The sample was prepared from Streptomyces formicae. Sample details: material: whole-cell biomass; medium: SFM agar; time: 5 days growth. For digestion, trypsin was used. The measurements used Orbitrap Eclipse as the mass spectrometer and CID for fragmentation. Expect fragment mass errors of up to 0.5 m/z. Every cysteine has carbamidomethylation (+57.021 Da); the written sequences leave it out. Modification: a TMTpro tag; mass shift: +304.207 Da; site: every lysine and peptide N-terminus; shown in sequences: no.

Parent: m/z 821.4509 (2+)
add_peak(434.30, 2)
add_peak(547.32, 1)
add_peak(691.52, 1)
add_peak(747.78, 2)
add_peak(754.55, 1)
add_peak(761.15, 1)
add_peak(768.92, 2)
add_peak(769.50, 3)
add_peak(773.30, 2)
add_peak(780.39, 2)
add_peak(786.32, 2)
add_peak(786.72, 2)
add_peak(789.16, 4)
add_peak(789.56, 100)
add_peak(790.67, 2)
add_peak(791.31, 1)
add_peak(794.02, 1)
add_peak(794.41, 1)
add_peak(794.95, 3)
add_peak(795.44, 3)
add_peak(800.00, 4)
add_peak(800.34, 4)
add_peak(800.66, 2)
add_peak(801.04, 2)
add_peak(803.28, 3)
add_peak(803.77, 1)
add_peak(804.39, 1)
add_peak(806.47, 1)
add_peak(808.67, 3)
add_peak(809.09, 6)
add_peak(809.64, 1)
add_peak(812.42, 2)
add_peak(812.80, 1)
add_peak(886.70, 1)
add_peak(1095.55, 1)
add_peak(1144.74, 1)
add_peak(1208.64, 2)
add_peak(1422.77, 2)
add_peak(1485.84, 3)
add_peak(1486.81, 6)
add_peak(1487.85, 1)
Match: ELGM(+15.99)SLGFAGALR
Estimated confidence: 0.90
Modifications: oxidation on M4
Explained intensity: 1%
Bond coverage: 1 of 12
From protein: O-methyltransferase (KY5_6672c, A0A291QIR9)
Position in protein: 18-30
Fragment ions:
mz,ion
434.30,b1 +E